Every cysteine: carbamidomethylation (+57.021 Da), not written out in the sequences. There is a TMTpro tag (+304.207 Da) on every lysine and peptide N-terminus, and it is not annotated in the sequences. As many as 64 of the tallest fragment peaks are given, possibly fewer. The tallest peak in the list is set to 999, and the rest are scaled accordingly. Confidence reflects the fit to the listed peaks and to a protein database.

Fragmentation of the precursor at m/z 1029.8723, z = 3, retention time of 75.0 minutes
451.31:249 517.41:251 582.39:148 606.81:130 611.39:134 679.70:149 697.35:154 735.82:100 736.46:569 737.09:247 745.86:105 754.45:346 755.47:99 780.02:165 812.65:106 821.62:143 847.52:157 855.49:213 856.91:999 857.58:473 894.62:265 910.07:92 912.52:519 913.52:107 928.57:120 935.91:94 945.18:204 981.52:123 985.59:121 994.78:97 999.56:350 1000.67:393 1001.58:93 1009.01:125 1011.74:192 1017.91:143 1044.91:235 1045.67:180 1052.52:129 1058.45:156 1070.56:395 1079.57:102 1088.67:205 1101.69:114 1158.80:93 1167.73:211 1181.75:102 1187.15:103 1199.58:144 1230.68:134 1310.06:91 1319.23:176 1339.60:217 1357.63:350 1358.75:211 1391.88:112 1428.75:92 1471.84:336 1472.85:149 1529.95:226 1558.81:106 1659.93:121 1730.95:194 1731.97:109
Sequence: VIPATDLSEQISTAGTEASGTGN(deam)MK
Confidence in the match: 98%
Calculated mass: 3086.5939 Da; Matched intensity: 59%; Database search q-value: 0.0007; Source protein: Glycogen phosphorylase, liver form (PYGL, P06737); Observed mass: 3086.595 Da; Stretches of unproven order: V1-I2, P3-S8, Q10-I11
Interpreted peaks: y1 at 451.31, y2 at 582.39, y3 at 697.35, y4 at 754.45, y5 at 855.49, y6 at 912.52, y7 at 999.56, y8 at 1070.56, y9 at 1199.58, y11 at 1357.63, y12 at 1428.75, b2 at 517.41, b8 at 1101.69, b9 at 1230.68, b11 at 1471.84, b12 at 1558.81, b12++ at 780.02, b13 at 1659.93, b14 at 1730.95, b15++ at 894.62, b16++ at 945.18, b19++ at 1088.67, b21++ at 1167.73, b24++ at 1319.23, y4-H2O at 736.46, y7-H2O at 981.52, y8-H2O at 1052.52, b13-H2O++ at 821.62, b17-H2O++ at 1000.67, b19-H2O++ at 1079.57, b21-H2O++ at 1158.80, b22-H2O++ at 1187.15, y4 M+1 at 755.47, y6 M+1 at 913.52, b11 M+1 at 1472.85, b14 M+1 at 1731.97

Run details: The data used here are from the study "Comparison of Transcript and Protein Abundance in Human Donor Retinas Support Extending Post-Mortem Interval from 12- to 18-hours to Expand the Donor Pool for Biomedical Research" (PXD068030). Organism of origin: Homo sapiens. Recorded for this sample: material: retina (macular punch inferior to fovea); mixed in multiplex: post-mortem interval 12 h and 18 h, 7 donors; fraction: high pH fraction 26% acetonitrile. Enzyme used for proteolysis: trypsin. Mass spectrometer Orbitrap Eclipse, fragmentation CID. Fragment m/z values are accurate only to about 0.5.